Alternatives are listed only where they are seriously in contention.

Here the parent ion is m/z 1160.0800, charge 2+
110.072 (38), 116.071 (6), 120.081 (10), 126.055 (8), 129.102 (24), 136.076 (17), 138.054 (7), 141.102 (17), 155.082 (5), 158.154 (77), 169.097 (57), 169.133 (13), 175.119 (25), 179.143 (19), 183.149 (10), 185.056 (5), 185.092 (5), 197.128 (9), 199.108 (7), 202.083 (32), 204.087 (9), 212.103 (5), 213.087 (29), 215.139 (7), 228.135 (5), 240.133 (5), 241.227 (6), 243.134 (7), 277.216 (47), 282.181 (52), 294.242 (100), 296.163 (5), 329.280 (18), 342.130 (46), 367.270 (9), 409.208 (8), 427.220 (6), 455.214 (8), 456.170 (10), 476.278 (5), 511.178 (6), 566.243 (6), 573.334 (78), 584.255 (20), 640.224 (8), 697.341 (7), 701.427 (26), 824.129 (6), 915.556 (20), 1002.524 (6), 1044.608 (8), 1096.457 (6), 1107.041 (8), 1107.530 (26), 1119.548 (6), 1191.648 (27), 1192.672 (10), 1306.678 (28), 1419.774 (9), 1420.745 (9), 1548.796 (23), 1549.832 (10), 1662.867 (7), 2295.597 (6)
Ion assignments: 175.119: y1, 476.278: y4, 573.334: y5, 701.427: y6, 915.556: y8, 1044.608: y9, 1191.648: y10, 1306.678: y11, 1419.774: y12, 1548.796: y13, 202.083: b2, 185.056: b2-NH3, 511.178: b5-NH3, 640.224: b6-NH3, 342.130: int PDE, 455.214: int PDEI, 456.170: int NPDE, 584.255: int PDEIE, 120.081: F immonium
Hits:
1. NSNPDEIEIDFETLKPSTLR isolated at M+1 [probable, 90%]
Chemical formula: C100H160N26O37; Theoretical neutral mass: 2317.1438 Da; Intensity explained: 34%; From protein: Bromodomain-containing protein 4 (BRD4, O60885); Residues: 646-665; Taxon: Homo sapiens; Measured neutral mass: 2318.145 Da (M+1 peak)

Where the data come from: Taxonomy: Homo sapiens. Conditions of this sample: material: peripheral blood mononuclear cells; treatment: untreated control; extract: nuclear proteins; method: Q Exactive LC-MS/MS. Enzymatic digestion was performed using trypsin. Ion dissociation was performed by HCD.